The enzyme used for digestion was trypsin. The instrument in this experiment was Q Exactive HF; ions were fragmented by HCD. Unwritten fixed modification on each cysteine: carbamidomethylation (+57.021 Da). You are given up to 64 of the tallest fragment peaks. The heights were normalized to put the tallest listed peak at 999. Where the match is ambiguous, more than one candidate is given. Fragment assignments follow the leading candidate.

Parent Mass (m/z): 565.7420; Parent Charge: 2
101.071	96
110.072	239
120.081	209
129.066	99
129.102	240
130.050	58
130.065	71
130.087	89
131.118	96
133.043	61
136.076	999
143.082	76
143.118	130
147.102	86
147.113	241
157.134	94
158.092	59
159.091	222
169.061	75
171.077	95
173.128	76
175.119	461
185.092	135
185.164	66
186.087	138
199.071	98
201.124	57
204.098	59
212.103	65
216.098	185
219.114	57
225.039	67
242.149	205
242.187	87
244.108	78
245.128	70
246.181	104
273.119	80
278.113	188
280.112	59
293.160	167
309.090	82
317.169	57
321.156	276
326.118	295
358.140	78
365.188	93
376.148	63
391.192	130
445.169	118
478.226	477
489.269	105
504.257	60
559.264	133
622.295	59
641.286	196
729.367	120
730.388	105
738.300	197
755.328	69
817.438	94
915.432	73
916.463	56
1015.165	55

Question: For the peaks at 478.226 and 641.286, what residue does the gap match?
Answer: With a residue mass of 163.063, tyrosine (Y) matches the gap of 163.060.

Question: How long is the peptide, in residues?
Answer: 9 residues in total.

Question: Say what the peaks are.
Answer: y1 +R at 175.12, y3 +TD at 391.19, y4 +S at 478.23, y5 +Y at 641.29, y6 +N at 755.33, b3 +[-17.0265]-QTY at 376.15, y1-NH3 at 158.09, y2-NH3 at 273.12, y6-NH3 at 738.30, b3-H2O at 358.14, a2 at 185.09, Q immonium at 101.07, Y immonium at 136.08

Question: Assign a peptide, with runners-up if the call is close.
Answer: [-17.0265]-QTYNYSTDR - near certain, 99%